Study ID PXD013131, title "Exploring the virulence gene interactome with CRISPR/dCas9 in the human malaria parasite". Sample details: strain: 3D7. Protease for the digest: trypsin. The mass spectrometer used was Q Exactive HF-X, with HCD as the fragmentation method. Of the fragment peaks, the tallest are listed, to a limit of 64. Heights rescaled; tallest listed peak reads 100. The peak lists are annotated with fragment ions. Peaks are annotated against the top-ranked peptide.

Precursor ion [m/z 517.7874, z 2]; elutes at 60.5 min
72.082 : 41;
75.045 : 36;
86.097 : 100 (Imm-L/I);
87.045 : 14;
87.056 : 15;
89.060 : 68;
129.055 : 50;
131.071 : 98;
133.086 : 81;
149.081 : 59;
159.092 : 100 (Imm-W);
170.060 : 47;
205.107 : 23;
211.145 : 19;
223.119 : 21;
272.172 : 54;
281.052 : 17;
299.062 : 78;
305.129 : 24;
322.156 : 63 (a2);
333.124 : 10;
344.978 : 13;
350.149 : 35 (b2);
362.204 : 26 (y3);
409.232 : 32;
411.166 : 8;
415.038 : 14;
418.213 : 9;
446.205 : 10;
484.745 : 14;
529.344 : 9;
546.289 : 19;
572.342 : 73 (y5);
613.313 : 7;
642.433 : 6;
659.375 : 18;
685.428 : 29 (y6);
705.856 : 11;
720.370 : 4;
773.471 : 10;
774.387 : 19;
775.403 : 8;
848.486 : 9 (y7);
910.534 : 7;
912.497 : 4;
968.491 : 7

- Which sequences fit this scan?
  WYIPLSQK (confidence 98%)

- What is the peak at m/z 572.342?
  It is y5 at m/z 572.342: the last 5 residues (PLSQK), charge 1+.

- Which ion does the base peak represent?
  The peak at m/z 159.092 is Imm-W: the immonium ion of tryptophan.